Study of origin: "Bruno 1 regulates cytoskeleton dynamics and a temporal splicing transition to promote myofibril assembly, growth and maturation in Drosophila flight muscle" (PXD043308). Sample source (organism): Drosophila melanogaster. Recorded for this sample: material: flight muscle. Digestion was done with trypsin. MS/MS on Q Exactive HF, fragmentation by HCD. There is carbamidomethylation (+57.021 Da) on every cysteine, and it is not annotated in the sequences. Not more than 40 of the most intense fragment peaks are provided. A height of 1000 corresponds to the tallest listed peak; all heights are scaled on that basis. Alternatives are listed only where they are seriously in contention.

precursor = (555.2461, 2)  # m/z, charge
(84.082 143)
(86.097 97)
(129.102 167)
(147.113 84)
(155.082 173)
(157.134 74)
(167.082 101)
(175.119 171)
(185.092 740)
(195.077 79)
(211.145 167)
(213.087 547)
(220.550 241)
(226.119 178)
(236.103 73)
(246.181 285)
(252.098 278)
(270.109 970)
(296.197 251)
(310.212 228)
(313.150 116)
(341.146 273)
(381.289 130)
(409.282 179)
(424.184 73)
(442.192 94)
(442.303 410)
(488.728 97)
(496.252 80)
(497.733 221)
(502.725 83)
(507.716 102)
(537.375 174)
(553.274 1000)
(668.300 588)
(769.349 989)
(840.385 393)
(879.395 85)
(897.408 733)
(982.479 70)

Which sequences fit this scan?
#1 DPGATDGGTYR	99%

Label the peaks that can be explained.
175.119,y_1+
496.252,y_4+
553.274,y_5+
668.300,y_6+
769.349,y_7+
840.385,y_8+
897.408,y_9+
497.733,y_10++
213.087,b_2+
270.109,b_3+
341.146,b_4+
442.192,b_5+
879.395,y_9-H2O+
488.728,y_10-H2O++
195.077,b_2-H2O+
252.098,b_3-H2O+
424.184,b_5-H2O+
185.092,a_2+
313.150,a_4+
155.082,int PG
226.119,int PGA